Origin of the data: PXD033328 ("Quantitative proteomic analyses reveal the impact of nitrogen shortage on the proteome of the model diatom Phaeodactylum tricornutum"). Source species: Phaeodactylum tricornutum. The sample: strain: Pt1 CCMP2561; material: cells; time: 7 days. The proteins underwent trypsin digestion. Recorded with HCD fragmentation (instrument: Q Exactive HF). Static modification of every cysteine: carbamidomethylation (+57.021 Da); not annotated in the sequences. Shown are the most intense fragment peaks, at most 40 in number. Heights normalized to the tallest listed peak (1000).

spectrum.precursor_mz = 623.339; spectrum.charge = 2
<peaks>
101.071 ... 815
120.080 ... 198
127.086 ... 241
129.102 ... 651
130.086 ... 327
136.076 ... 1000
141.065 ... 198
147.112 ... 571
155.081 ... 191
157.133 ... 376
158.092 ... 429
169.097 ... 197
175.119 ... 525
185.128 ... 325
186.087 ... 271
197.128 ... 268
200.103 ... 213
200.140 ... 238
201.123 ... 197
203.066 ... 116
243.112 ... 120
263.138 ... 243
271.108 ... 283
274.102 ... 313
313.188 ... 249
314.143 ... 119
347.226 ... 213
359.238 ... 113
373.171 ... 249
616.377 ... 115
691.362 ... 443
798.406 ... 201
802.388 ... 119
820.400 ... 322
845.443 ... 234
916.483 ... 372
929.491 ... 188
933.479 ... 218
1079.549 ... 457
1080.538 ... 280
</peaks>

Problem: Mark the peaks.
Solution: 147.112 is y1, 347.226 is y3, 691.362 is y7, 820.400 is y8, 933.479 is y9, 185.128 is b2, 313.188 is b3, 129.102 is y1-H2O, 130.086 is y1-NH3, 802.388 is y8-H2O, 157.133 is a2, 274.102 is internal EGS, 101.071 is immonium Q

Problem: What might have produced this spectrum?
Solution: LAQLEGSAESIK, 0.99

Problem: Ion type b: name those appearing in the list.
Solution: b2 and b3.

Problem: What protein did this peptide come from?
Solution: AP-2 complex subunit alpha (AP1alpha, B7FY75), residues 413 to 424.

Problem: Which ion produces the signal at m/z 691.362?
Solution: m/z 691.362 is labelled y7, which refers to the last 7 residues (GSAESIK), charge 1+.